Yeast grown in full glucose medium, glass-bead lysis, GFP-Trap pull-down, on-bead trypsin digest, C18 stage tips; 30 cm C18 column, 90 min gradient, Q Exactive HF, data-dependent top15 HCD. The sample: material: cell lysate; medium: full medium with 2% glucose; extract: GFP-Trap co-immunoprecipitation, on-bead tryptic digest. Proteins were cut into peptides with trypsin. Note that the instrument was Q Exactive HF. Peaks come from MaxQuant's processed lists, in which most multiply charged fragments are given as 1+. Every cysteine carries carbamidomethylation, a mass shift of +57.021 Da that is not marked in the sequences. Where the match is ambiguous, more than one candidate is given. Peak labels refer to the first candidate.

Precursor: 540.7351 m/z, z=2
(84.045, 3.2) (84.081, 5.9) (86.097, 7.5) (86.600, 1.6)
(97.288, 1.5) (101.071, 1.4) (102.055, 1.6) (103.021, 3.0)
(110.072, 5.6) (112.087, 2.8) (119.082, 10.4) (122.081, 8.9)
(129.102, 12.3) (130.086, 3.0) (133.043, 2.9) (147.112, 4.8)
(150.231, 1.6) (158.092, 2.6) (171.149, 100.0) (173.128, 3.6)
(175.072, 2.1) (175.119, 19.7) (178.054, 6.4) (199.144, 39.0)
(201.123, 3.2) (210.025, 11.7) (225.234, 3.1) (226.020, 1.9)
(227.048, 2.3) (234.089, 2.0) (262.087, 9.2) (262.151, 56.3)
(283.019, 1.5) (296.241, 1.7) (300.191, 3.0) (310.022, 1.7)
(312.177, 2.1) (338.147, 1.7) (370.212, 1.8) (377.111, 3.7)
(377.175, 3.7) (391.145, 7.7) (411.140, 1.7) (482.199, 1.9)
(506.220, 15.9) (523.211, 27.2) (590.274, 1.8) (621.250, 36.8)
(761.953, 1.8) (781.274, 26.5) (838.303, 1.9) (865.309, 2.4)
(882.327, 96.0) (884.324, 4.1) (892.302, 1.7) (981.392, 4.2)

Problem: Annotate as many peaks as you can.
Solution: 175.119 = y1 +R | 262.151 = y2 +S | 377.175 = y3 +D | 506.220 = y4 +E | 621.250 = y5 +D | 781.274 = y6 +C | 391.145 = y6²⁺ | 882.327 = y7 +T | 981.392 = y8 +V | 199.144 = b2 +VV | 300.191 = b3 +T | 158.092 = y1-NH3 | 865.309 = y7-NH3 | 482.199 = y8-H2O²⁺ | 171.149 = a2 | 173.128 = internal-VT-CO | 201.123 = internal-VT | 234.089 = internal-TC-CO | 262.087 = internal-TC | 377.111 = internal-TCD | 84.045 = imm(E-H2O) | 102.055 = imm(E) | 112.087 = imm(R-NH3) | 133.043 = imm(C(cam))

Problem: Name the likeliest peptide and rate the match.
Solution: VVTCDEDSR 99%